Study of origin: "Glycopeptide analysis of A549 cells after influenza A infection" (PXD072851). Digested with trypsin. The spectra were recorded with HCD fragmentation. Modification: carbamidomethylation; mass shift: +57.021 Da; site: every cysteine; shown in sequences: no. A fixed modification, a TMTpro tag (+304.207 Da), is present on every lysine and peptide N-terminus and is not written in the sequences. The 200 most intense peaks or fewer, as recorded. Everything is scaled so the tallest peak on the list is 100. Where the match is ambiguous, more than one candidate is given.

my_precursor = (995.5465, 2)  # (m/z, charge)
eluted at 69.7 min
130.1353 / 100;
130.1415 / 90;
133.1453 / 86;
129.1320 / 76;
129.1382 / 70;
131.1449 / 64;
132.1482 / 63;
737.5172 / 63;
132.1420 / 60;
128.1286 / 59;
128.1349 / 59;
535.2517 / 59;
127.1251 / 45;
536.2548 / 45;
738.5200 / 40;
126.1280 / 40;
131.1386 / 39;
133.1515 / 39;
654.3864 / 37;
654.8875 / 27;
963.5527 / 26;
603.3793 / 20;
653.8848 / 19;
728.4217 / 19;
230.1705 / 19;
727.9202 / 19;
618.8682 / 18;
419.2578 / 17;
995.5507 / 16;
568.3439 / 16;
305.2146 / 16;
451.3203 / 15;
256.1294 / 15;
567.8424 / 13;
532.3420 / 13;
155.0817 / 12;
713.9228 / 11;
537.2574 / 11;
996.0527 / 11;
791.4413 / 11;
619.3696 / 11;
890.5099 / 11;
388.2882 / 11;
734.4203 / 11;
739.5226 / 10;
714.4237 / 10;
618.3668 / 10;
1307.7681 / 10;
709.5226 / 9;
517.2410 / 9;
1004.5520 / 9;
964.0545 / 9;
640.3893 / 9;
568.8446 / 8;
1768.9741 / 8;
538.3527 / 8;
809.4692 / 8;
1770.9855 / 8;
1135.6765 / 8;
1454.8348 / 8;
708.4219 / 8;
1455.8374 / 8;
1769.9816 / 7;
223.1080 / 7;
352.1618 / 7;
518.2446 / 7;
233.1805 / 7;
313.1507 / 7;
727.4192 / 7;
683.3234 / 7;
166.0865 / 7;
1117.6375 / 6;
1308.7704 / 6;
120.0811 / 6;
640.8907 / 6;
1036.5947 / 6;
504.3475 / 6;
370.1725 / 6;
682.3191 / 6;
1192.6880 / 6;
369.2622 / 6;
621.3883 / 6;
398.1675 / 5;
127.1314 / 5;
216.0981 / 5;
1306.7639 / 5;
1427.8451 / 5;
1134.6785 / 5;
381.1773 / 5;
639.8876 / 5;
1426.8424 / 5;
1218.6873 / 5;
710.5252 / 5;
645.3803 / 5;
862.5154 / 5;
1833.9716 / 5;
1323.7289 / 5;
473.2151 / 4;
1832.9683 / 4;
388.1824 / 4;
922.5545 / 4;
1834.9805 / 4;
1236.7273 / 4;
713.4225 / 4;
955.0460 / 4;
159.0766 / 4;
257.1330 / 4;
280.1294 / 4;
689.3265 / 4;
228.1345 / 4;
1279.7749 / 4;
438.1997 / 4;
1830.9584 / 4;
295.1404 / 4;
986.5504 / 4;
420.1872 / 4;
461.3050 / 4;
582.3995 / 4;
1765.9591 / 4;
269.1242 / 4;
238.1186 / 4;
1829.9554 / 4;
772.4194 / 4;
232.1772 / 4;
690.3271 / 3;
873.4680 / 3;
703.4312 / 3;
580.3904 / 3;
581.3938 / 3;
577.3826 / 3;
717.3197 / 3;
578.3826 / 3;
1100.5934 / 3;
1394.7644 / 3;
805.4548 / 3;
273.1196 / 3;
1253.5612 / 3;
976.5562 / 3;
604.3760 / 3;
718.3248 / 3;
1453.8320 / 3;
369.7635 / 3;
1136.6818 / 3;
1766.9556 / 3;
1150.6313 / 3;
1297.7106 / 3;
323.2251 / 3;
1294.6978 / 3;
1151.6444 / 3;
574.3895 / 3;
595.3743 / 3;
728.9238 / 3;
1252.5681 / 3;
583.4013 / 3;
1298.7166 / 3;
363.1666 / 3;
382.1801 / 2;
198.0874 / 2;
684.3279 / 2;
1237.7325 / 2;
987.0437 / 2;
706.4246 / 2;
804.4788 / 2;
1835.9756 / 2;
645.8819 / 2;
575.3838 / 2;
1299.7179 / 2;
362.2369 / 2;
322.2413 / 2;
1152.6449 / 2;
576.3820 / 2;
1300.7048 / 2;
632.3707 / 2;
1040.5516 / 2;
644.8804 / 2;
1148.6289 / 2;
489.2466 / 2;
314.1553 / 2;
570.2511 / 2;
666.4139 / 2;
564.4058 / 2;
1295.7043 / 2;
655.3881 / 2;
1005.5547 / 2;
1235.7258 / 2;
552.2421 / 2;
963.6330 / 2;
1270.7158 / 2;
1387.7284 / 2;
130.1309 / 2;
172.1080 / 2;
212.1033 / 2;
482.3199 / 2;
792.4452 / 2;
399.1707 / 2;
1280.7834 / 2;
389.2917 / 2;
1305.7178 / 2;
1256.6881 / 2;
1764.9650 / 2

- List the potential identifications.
  NLAMGVNLTSM[Oxidation]SK
Posterior probability: 0.90

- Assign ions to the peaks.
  [(130.1353, "reporter"), (130.1415, "reporter"), (133.1453, "reporter"), (129.1320, "reporter"), (129.1382, "reporter"), (131.1449, "reporter"), (132.1482, "reporter"), (132.1420, "reporter"), (128.1286, "reporter"), (128.1349, "reporter"), (127.1251, "reporter"), (126.1280, "reporter"), (131.1386, "reporter"), (133.1515, "reporter"), (963.5527, "precursor-CH4SO++"), (603.3793, "b(3)"), (419.2578, "b(1)"), (995.5507, "precursor++"), (305.2146, "cleaved tag"), (451.3203, "y(1)"), (532.3420, "b(2)"), (996.0527, "precursor++ isotope"), (791.4413, "b(5)"), (890.5099, "b(6)"), (734.4203, "b(4)"), (1004.5520, "b(7)"), (964.0545, "precursor-CH4SO++ isotope"), (538.3527, "y(2)"), (809.4692, "y(5)-CH4SO"), (708.4219, "y(4)-CH4SO"), (1117.6375, "b(8)"), (1036.5947, "y(7)-CH4SO"), (504.3475, "a(2)"), (1192.6880, "y(9)-CH4SO"), (621.3883, "y(3)-CH4SO"), (127.1314, "reporter"), (1218.6873, "b(9)"), (862.5154, "a(6)"), (1323.7289, "y(10)-CH4SO"), (922.5545, "y(6)-CH4SO"), (986.5504, "y(6)"), (772.4194, "y(4)"), (873.4680, "y(5)"), (1100.5934, "y(7)"), (1394.7644, "y(11)-CH4SO"), (976.5562, "a(7)"), (706.4246, "a(4)"), (575.3838, "a(3)"), (1005.5547, "b(7) isotope"), (1387.7284, "y(10)"), (130.1309, "reporter"), (792.4452, "b(5) isotope"), (1305.7178, "b(10)"), (1256.6881, "y(9)")]

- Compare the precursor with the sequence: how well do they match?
  Compared with the calculated m/z (995.5515), the error amounts to -5.0 ppm.

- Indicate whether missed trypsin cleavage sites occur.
  Zero.